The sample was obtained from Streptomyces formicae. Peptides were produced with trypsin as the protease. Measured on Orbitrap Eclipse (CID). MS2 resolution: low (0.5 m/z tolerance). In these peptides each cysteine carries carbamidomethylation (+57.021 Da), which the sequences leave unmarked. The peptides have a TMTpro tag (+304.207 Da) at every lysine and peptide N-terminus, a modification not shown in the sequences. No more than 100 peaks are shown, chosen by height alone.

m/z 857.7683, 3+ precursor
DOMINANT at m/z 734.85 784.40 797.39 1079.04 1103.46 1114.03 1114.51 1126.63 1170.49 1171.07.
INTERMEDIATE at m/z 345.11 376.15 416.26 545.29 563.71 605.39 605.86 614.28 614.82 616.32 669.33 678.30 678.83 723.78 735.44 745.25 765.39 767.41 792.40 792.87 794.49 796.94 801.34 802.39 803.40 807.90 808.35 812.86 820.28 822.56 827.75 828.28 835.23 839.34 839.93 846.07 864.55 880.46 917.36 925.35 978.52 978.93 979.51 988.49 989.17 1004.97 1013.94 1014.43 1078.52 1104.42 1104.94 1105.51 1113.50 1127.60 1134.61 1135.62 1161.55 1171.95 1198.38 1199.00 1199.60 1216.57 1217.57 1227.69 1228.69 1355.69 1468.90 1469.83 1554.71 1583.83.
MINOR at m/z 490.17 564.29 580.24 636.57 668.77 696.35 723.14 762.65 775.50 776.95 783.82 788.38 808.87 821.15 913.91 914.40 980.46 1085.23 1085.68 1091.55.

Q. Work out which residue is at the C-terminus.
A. Arginine (R).

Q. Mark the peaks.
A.
ion	m/z
y3	345.11
b1	376.15
y4	416.26
y5	545.29
b8^2	614.28
y6	616.32
b10^2	734.85
y7	745.25
b4	765.39
y8-H2O	784.40
b11^2	792.87
y15^2	796.94
y8	802.39
y8 13C	803.40
b12^2	828.28
b5	864.55
b14^2	913.91
y9	917.36
b15^2	978.93
b6	979.51
b6 13C	980.46
y10	988.49
b16-H2O^2	1004.97
b16^2	1013.94
b17^2	1078.52
y11	1103.46
y11 13C	1104.42
b18^2	1114.03
b7	1126.63
b7 13C	1127.60
b19-H2O^2	1161.55
b19^2	1171.07
b20^2	1199.00
y12	1216.57
y12 13C	1217.57
b8	1227.69
b8 13C	1228.69
b9	1355.69
b10	1468.90
b10 13C	1469.83
b11	1583.83

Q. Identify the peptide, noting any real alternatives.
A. ALFEVDFTQLDADGEAEALGR
Confidence: confident, 99%

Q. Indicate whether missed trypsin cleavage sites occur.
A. No.

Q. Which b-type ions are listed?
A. b1, b4, b5, b6, b7, b8, b9, b10, b11, b12, b14, b15, b16, b17, b18, b19 and b20.

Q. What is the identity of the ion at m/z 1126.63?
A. The identity of the m/z 1126.63 peak is b7: the first 7 residues (ALFEVDF), charge 1+.

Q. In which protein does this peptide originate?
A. L-lysine N6-monooxygenase MbtG (KY5_1976c, A0A291Q6C8), residues 144 to 164.